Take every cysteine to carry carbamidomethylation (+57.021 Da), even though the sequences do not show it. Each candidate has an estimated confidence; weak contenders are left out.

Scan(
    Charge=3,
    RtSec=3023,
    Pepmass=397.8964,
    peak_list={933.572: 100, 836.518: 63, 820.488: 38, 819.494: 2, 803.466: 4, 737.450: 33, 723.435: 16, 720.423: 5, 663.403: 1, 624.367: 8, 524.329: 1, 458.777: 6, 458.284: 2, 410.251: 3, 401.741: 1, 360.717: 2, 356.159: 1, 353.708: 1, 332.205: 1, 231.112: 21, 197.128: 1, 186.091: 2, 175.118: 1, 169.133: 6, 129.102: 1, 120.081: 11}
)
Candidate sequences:
1. [Gln->pyro-Glu]-QFPVGRVHRL | fairly confident
Elemental formula: C55H86N18O12
Calculated mass: 1190.6673 Da
Bonds covered: 4 of 9
Precursor neutral mass: 1190.667 Da
Fragment assignments: 120.081 is immonium F, 169.133 is int(PV-CO), 197.128 is int(PV), 231.112 is a2, 332.205 is y5-NH3²⁺, 356.159 is b3, 360.717 is y6-NH3²⁺, 410.251 is y7-NH3²⁺, 458.777 is y8-NH3²⁺, 524.329 is y4, 663.403 is y5-NH3, 720.423 is y6-NH3, 737.450 is y6, 819.494 is y7-NH3, 836.518 is y7, 933.572 is y8

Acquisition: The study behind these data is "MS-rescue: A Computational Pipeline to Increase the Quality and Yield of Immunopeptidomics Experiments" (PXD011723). Derived from Homo sapiens. No protease digestion was performed before the peptides were measured. Spectrometer: Orbitrap Fusion Lumos.